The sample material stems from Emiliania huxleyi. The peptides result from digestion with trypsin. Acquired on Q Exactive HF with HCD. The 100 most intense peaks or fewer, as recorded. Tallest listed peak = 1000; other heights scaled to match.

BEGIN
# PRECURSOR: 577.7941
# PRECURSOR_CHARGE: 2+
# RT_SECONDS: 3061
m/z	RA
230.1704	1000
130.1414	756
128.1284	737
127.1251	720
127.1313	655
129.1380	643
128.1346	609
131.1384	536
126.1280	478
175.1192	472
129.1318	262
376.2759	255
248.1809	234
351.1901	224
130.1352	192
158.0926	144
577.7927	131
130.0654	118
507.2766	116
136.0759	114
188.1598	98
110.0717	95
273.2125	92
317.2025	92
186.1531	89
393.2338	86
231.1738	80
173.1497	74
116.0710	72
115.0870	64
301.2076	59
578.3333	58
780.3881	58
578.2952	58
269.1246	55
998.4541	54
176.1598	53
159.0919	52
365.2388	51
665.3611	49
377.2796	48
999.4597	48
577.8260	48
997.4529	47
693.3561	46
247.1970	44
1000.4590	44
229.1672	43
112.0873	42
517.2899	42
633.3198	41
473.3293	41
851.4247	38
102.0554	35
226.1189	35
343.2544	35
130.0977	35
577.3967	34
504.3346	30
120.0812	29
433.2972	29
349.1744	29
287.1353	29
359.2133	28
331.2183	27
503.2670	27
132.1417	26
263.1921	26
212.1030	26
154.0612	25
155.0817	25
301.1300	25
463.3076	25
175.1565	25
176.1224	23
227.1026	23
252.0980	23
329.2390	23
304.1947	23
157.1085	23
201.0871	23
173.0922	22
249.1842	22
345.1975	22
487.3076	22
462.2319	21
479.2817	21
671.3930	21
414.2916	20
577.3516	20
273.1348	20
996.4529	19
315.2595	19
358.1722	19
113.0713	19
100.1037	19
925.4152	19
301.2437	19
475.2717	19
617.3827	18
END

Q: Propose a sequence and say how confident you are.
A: [TMT6plex]-YNWSAER
Match probability: 0.99

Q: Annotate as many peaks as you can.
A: 175.1192 [y(1)], 462.2319 [y(4)], 393.2338 [b(1)], 507.2766 [b(2)], 693.3561 [b(3)], 780.3881 [b(4)], 851.4247 [b(5)], 157.1085 [y(1)-H2O], 158.0926 [y(1)-NH3], 287.1353 [y(2)-NH3], 358.1722 [y(3)-NH3], 365.2388 [a(1)], 479.2817 [a(2)], 665.3611 [a(3)], 577.7927 [parent²⁺], 102.0554 [imm. E], 112.0873 [imm. R-NH3], 136.0759 [imm. Y], 159.0919 [imm. W], 230.1704 [intact tag], 126.1280 [tag reporter], 127.1251 [tag reporter], 127.1313 [tag reporter], 128.1284 [tag reporter], 128.1346 [tag reporter], 129.1318 [tag reporter], 129.1380 [tag reporter], 130.1352 [tag reporter], 130.1414 [tag reporter], 131.1384 [tag reporter], 132.1417 [tag reporter 13C], 176.1224 [y(1) 13C], 231.1738 [intact tag 13C], 578.2952 [parent²⁺ 13C]

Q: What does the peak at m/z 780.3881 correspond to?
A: mz=780.3881; ion=b(4); description=the first 4 residues (YNWS), charge 1+

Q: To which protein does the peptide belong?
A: Branched-chain amino acid aminotransferase (EMIHUDRAFT_429767, R1F672), residues 44 to 50 (other genes whose proteins hold it: 1).

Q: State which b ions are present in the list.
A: b1, b2, b3, b4 and b5.

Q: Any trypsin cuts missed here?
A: Missed sites: 0.